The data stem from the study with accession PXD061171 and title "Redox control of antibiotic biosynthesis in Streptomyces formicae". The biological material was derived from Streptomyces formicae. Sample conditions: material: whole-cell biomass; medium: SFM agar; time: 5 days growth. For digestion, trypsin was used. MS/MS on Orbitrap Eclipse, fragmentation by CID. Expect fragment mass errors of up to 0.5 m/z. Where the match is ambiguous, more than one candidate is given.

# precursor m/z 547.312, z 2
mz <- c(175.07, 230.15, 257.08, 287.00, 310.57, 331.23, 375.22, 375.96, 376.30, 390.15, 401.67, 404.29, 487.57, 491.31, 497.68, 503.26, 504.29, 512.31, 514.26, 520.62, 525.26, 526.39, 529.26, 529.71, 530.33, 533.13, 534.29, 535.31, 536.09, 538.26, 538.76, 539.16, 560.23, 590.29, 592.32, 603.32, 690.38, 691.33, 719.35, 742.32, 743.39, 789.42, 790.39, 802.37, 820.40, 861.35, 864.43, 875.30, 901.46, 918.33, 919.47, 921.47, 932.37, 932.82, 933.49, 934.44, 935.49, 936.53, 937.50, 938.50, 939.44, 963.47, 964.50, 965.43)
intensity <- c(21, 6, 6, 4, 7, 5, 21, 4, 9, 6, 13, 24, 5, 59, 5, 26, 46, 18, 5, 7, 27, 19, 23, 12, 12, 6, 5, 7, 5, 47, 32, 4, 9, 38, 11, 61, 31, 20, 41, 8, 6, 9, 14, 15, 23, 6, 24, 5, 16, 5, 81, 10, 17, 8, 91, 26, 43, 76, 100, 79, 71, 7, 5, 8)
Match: (tmtpro)-VGEETVR
Match confidence: 90%
Chemical formula: C40[13C]7H81N11[15N]2O16
Calculated mass: 1092.6100 Da
Cleavages seen: 5 of 6
Precursor neutral mass: 1092.609 Da
Annotated peaks: 175.07 (y1) | 257.08 (y2-NH3) | 375.22 (y3) | 404.29 (b1) | 504.29 (y4) | 538.26 (precursor-H2O++) | 590.29 (b3) | 690.38 (y6) | 719.35 (b4) | 802.37 (b5-H2O) | 820.40 (b5) | 901.46 (b6-H2O) | 919.47 (b6)